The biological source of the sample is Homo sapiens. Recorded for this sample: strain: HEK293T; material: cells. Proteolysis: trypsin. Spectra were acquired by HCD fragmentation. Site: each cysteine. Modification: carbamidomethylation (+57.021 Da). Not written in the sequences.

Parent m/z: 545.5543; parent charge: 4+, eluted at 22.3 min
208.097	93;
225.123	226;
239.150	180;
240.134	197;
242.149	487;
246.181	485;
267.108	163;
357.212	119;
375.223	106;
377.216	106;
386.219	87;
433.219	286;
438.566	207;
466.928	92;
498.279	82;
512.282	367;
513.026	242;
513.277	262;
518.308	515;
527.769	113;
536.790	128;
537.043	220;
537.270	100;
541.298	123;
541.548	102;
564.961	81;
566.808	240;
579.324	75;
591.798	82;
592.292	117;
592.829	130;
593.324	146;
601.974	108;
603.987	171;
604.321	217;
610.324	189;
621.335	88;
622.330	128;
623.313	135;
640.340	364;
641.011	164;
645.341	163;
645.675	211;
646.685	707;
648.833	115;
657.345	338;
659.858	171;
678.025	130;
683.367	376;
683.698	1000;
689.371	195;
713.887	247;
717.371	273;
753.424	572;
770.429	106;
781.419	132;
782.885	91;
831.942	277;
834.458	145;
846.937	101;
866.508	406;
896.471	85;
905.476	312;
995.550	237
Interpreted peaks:
b2-NH3+: 225.123
b2+: 242.149
y2+: 246.181
int(HE): 267.108
y3-H2O+: 357.212
y3+: 375.223
y6++: 377.216
b11+++: 438.566
y8++: 498.279
y4+: 512.282
precursor-NH3++++: 541.298
precursor-NH3++++ isotope: 541.548
y9++: 566.808
b10++: 592.829
y15+++: 603.987
y15+++ isotope: 604.321
y10++: 610.324
y5-H2O+: 622.330
y5-NH3+: 623.313
y5+: 640.340
b16+++: 645.341
b16+++ isotope: 645.675
y16+++: 646.685
b11-NH3++: 648.833
b11++: 657.345
y11++: 659.858
y17+++: 689.371
b12++: 713.887
y12++: 717.371
y6+: 753.424
b13++: 770.429
y13++: 781.419
y14++: 831.942
b14++: 834.458
y7+: 866.508
y15-H2O++: 896.471
y15++: 905.476
y8+: 995.550
Top candidate: IQKFTKDVSHEIIQHEVK
ID confidence: very high, 99%
Other candidates: none
PTMs: none | Monoisotopic mass: 2178.1797 Da | Precursor error: +3.8 ppm | Explained intensity: 64%